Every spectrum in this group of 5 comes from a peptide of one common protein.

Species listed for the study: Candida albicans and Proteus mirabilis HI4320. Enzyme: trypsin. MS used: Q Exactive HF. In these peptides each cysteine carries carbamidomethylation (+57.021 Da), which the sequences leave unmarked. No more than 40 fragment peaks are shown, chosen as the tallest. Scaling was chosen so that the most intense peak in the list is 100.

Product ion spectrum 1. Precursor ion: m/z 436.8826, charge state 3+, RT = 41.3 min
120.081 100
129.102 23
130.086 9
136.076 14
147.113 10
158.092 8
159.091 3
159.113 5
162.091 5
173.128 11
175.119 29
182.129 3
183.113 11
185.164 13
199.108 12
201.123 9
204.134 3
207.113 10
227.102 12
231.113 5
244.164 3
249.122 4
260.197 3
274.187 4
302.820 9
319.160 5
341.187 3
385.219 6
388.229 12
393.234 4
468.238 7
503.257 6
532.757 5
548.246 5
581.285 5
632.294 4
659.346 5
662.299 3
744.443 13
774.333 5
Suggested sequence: FPEFREDNVR [0.99]
Peak labels:
F immonium: 120.08
y1: 175.12
y3: 388.23
internal PE-CO: 199.11
internal PE: 227.10
y1-NH3: 158.09
y7²⁺: 468.24
y4: 503.26
y9²⁺: 581.29
y8²⁺: 532.76
internal FRED: 548.25
y5: 632.29
y2: 274.19

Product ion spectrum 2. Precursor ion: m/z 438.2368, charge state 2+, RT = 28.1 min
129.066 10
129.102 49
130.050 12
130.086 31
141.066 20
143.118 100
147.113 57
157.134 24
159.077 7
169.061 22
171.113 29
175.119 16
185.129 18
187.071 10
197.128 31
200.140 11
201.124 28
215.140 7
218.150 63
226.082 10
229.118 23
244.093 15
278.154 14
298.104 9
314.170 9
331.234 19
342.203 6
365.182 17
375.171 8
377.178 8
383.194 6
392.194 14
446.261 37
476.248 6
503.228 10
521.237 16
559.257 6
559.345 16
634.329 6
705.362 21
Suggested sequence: AVAIENMK [0.99]
Peak labels:
a2: 143.12
y1: 147.11
y1-H2O: 129.10
y1-NH3: 130.09
b2: 171.11
y6: 705.36
y4: 521.24
y2: 278.15
y3: 392.19
y4-H2O: 503.23
internal AIE: 314.17
y3-NH3: 375.17
y5: 634.33

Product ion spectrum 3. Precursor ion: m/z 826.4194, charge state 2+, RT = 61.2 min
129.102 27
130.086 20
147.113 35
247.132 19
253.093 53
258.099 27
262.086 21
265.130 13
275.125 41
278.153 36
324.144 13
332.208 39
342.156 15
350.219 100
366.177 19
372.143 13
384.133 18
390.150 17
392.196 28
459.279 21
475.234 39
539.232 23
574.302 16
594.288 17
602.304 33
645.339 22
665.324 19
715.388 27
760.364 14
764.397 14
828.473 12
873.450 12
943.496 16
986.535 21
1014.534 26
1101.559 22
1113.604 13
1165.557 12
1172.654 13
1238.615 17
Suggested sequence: LVHHDIIDAVM(+15.99)NMK [0.98]
Peak labels:
b3: 350.22
internal HD: 253.09
internal HH: 275.13
y4-CH4SO: 475.23
b3-H2O: 332.21
y2: 278.15
y1: 147.11
b5: 602.30
y3: 392.20
b6: 715.39
y1-H2O: 129.10
b9: 1014.53
y4: 539.23
y10-CH4SO: 1101.56
y6-CH4SO: 645.34
a9: 986.54
internal M(+15.99)N: 262.09
y1-NH3: 130.09
internal HDI: 366.18
internal HH-CO: 247.13
y11-CH4SO: 1238.62
internal HHD: 390.15
y5-CH4SO: 574.30
b8: 943.50
y7-CH4SO: 760.36
b10: 1113.60
y8-CH4SO: 873.45
b7: 828.47
y10: 1165.56

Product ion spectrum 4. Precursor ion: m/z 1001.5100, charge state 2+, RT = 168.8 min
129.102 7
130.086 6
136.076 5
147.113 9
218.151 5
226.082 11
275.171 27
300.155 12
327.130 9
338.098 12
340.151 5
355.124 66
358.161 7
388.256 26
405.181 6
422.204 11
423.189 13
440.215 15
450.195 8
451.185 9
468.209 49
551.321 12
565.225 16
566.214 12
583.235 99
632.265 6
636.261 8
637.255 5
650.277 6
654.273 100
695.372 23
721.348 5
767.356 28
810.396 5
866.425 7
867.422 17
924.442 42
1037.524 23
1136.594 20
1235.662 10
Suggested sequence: (-17.03)-QNELDALVVIGGDGSYLGAK [0.99]
Peak labels:
b6: 654.27
b5: 583.24
b3: 355.12
b4: 468.21
y10: 924.44
b7: 767.36
y3: 275.17
y4: 388.26
y7: 695.37
y11: 1037.52
y12: 1136.59
y9: 867.42
b5-H2O: 565.23
a4: 440.22
y5: 551.32
b5-NH3: 566.21
internal LDA: 300.16
b3-NH3: 338.10
b2: 226.08
y13: 1235.66
y1: 147.11
b4-NH3: 451.19
a3: 327.13
b4-H2O: 450.20
b6-H2O: 636.26
y1-H2O: 129.10
b8: 866.43
internal ELD: 358.16
y1-NH3: 130.09
y2: 218.15
y8: 810.40
Y immonium: 136.08
internal ELD-H2O: 340.15

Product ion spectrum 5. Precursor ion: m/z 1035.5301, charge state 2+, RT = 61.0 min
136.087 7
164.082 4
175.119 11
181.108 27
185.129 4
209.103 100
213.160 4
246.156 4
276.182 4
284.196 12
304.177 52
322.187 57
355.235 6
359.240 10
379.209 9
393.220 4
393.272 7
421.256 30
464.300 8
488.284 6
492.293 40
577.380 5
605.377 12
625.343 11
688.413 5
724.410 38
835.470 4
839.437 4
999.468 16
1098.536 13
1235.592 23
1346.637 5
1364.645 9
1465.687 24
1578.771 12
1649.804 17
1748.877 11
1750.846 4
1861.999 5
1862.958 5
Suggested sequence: HAIVAITEHVCDVHELAR [0.99]
Peak labels:
b2: 209.10
b3: 322.19
b3-H2O: 304.18
b5: 492.29
y6: 724.41
b4: 421.26
a2: 181.11
y12: 1465.69
y10: 1235.59
y14: 1649.80
y8: 999.47
y9: 1098.54
internal AIV: 284.20
y13: 1578.77
b6: 605.38
y5: 625.34
y1: 175.12
y15: 1748.88
y3: 359.24
y11: 1364.65
a5: 464.30
y4: 488.28
internal AIVA: 355.24
a6: 577.38
b7-H2O: 688.41
y7: 839.44
internal IV: 213.16
internal AI: 185.13
y2: 246.16
b8: 835.47

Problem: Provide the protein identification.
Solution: ATP-dependent 6-phosphofructokinase (pfkA, B4F159, Proteus mirabilis).

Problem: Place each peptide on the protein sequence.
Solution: FPEFREDNVR (77-86), AVAIENMK (87-94), QNELDALVVIGGDGSYLGAK (95-114), HAIVAITEHVCDVHELAR (221-238), LVHHDIIDAVMNMK (297-310).

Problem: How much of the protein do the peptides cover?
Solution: The coverage comes to 70 of 325 residues, or 22%.